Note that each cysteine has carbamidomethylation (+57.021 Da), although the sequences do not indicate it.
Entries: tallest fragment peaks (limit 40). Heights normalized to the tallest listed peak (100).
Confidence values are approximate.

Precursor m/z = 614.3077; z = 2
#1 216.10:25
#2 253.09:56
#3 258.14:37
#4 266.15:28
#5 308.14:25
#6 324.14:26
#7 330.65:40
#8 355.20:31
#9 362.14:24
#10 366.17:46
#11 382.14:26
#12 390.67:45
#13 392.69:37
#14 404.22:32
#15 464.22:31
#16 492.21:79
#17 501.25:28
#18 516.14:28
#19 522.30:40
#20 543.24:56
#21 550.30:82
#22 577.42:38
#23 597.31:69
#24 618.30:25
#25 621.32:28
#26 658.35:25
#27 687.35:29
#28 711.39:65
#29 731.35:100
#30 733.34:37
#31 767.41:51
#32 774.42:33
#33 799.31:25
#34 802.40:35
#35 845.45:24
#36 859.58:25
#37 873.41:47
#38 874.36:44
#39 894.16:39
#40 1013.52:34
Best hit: DHAPAPAAAAPAPA, probability 0.98
Mods: none; Molecular formula: C54H82N16O17; Observed mass: 1226.601 Da; Termini: one end was not made by the enzyme; Stretches of unproven order: D1-H2, P4-A5, P6-A7, A12-A14
Marked peaks:
253.09  b_2
258.14  y_3
266.15  internal PAP
324.14  b_3
330.65  b_7²⁺
355.20  y_4
366.17  b_8²⁺
392.69  b_9-H2O²⁺
492.21  b_5
731.35  b_8
802.40  b_9
873.41  b_10

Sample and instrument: The sample under study is from Triticum aestivum. Sample conditions: strain: Kazanskaya Yubileinaya; material: root tips; extract: water-soluble proteins, in-gel trypsin digest of excised gel band. Enzymatic digestion was performed using trypsin. MS/MS acquired on timsTOF Pro 2.